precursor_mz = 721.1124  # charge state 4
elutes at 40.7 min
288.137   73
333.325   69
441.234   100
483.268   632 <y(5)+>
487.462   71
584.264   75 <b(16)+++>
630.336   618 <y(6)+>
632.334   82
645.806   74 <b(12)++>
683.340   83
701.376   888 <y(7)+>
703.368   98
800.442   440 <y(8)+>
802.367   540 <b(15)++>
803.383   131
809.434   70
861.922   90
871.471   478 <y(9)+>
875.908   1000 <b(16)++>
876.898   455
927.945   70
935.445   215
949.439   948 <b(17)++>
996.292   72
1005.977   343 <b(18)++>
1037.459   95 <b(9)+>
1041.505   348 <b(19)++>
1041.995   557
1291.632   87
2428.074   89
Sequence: LGC(+57.02)FAVHDHPGVPTDFFLAVAFPGGPR
Confidence: 0.90
Modified residues: carbamidomethylation on C3; Molecular formula: C135H193N35O34S; Calculated monoisotopic mass: 2880.4170 Da; Precursor error: +1.2 ppm; Explained intensity: 73%; Bond coverage: 10 of 26; Observed mass: 2880.420 Da

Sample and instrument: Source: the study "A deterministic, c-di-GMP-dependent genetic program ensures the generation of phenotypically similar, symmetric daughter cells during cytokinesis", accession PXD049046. The biological material was derived from Myxococcus xanthus. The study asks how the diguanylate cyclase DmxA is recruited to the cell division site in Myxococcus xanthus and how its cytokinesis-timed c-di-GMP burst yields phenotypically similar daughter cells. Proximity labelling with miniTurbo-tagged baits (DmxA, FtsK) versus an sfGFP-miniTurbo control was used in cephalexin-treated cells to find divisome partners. Sample conditions: material: cells; treatment: biotin 100 µM and cephalexin 35 µg/ml; time: 4 h; medium: 1% CTT liquid medium; extract: streptavidin enrichment of biotinylated proteins, on-bead tryptic digest. The enzyme used for digestion was trypsin. The instrument was Orbitrap Exploris 480, and the fragmentation method was HCD.